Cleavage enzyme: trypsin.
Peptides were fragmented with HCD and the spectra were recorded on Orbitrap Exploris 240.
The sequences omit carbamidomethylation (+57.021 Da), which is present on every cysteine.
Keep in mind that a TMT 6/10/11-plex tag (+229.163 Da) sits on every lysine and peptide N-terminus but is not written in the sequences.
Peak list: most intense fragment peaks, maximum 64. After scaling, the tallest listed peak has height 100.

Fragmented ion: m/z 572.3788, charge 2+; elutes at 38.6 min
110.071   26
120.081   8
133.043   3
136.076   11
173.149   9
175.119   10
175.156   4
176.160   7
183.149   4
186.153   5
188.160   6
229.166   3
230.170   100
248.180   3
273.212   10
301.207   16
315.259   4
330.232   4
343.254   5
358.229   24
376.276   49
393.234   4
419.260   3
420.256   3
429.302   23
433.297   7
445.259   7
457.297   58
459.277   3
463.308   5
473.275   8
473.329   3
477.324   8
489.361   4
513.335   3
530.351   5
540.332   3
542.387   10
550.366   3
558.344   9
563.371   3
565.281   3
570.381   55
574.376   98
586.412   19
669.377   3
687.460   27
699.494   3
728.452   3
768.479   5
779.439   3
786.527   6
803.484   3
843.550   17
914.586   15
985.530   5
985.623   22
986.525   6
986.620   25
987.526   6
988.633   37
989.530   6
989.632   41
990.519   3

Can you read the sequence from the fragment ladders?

A precursor at m/z 572.3788 with charge 2+ means a neutral mass of 1142.743 Da.

y ions in order from the C-terminus, measured from water plus a proton (19.018):
y1 376.276: +357.258 = K(+229.16)
y2 477.324: +101.048 = T
y3 574.376: +97.052 = P
y4 687.460: +113.084 = L/I
y5 786.527: +99.067 = V
y6 843.550: +57.023 = G
Going from the last y ion to the whole peptide (MH+): 300.20 = A with the terminal +229.16

The b ions, taken from the N-terminus, build up from a proton (1.007):
b1 301.207: +300.200 = A with the terminal +229.16
b2 358.229: +57.022 = G
b3 457.297: +99.068 = V
b4 570.381: +113.084 = L/I
b6 768.479: +198.098 = possibly P + T (order not shown)
Subtracting water and the last b ion from MH+: 357.26 = K(+229.16)

The spectrum matches AGVLPTK, whose calculated mass is 1142.743 Da. The masses do not tell L from I, so that choice is not read from the ladders.

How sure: near certain, 99%
Assignments: {"cleaved tag": 230.170, "y3+": 574.376, "b3+": 457.297, "b4+": 570.381, "y1+": 376.276, "y4+": 687.460, "b2+": 358.229, "a3+": 429.302, "y6+": 843.550, "b1+": 301.207, "a1+": 273.212, "a4+": 542.387, "y2+": 477.324, "y5+": 786.527, "b6+": 768.479, "a2+": 330.232, "precursor-H2O++": 563.371}